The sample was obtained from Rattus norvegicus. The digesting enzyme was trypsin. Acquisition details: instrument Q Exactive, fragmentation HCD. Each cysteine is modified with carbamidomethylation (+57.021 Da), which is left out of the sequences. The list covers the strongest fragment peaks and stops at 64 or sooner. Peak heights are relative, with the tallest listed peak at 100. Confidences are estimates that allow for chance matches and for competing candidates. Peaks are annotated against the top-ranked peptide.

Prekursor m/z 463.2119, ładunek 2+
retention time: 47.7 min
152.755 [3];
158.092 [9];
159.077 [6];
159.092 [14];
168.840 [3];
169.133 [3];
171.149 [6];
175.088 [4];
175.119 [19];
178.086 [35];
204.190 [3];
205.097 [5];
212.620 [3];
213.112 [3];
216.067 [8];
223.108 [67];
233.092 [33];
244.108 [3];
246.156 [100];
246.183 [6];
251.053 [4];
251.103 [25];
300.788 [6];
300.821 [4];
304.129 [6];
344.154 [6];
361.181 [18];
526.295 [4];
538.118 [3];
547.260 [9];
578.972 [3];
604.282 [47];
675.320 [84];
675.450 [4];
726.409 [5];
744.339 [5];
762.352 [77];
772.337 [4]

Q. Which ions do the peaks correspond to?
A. y1-17 at 158.092, int. SA at 159.077, immonium W at 159.092, y1 at 175.119, a2 at 223.108, b2-18 at 233.092, int. GW at 244.108, y2 at 246.156, b2 at 251.103, b3-18 at 304.129, y3-17 at 344.154, y3 at 361.181, y4 at 547.260, y5 at 604.282, y6 at 675.320, y7-18 at 744.339, y7 at 762.352

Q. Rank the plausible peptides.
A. YSAGWDAR
Estimated confidence: near certain
Other contenders: nothing close